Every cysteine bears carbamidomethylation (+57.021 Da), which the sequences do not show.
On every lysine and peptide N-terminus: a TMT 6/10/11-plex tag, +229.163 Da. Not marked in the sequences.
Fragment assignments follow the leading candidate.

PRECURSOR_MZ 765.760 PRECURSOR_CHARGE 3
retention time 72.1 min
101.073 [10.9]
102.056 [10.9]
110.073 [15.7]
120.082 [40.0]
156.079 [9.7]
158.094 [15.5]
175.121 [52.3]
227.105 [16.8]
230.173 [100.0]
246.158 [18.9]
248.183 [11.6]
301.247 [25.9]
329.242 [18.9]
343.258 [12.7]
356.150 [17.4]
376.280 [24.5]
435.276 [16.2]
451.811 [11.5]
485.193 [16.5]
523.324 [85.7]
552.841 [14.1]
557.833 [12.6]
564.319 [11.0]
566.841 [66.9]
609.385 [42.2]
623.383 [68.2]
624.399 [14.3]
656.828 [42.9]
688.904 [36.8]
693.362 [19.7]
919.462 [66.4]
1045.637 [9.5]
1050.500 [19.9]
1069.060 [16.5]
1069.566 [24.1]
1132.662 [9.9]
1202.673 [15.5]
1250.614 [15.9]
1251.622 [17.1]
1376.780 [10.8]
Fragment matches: 175.121 is y(1) | 435.276 is y(3) | 564.319 is y(4) | 693.362 is y(5) | 919.462 is y(7) | 1050.500 is y(8) | 1250.614 is y(10) | 343.258 is b(1) | 1045.637 is b(5) | 523.324 is b(5)++ | 1132.662 is b(6) | 566.841 is b(6)++ | 623.383 is b(7)++ | 688.904 is b(8)++ | 158.094 is y(1)-NH3 | 557.833 is b(6)-H2O++ | 227.105 is PE internal | 356.150 is PEE internal | 485.193 is PEEE internal | 102.056 is immonium E | 120.082 is immonium F | 230.173 is whole tag | 1251.622 is y(10) isotope
Putative peptide: LKTEDSLMPEEEFLR, probability 99%
Mods: only the fixed ones; Chemical formula: C96[13C]8H169N21[15N]2O32S; Theoretical neutral mass: 2294.2234 Da; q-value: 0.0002; Protein: Splicing factor 3A subunit 1 (Sf3a1, Q8K4Z5); Precursor neutral mass: 2294.258 Da; Stretches of unproven order: K2-D5, P9-E10, F13-L14

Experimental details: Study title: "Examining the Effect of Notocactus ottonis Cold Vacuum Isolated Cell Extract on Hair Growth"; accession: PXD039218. Sample details: organism: Mus musculus; material: skin; treatment: vehicle (propylene glycol, ethanol, water); time: 1 week; fraction: 4. The digesting enzyme was trypsin. Spectra were acquired by HCD fragmentation; the instrument was Q Exactive.